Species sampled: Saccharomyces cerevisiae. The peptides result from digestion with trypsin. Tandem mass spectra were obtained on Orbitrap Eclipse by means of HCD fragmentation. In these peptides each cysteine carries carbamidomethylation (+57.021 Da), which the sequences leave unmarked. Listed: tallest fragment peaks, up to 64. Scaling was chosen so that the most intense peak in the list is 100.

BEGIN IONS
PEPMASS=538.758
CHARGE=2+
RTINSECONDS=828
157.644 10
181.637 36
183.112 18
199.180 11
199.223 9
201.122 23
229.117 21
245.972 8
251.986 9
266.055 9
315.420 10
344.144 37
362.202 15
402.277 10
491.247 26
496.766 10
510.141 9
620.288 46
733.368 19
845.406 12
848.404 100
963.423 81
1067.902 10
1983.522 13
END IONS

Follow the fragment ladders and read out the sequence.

The uncharged mass of the precursor at m/z 538.758 (2+) is 1075.501 Da.

The y series is read from the C-terminus and starts from water plus a proton (19.018):
y ion 362.202: +343.184 = a gap that this step does not resolve
y ion 491.247: +129.045 = E
y ion 620.288: +129.041 = E
y ion 733.368: +113.080 = L/I
y ion 848.404: +115.036 = D
y ion 963.423: +115.019 = D
Difference between MH+ and the last y ion: 113.09 = L/I

b-ion ladder, read starting at the N-terminus, from a single proton (1.007):
b2 229.117: +228.110 = a gap that could be D + L/I, or E + V, or M + P
b3 344.144: +115.027 = D

That gives LDDLEE(343.184 Da); these steps do not settle the rest. Each L may be isoleucine.

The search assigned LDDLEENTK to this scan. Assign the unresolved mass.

NTK accounts for the 343.184 gap (calc. 343.186).
The whole peptide comes to 1075.503 Da, against 1075.501 measured.

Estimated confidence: 99%
Annotated peaks: y3 +NTK = 362.202; y4 +E = 491.247; y5 +E = 620.288; y6 +L = 733.368; y7 +D = 848.404; y8 +D = 963.423; b2 +LD = 229.117; b3 +D = 344.144; a2 = 201.122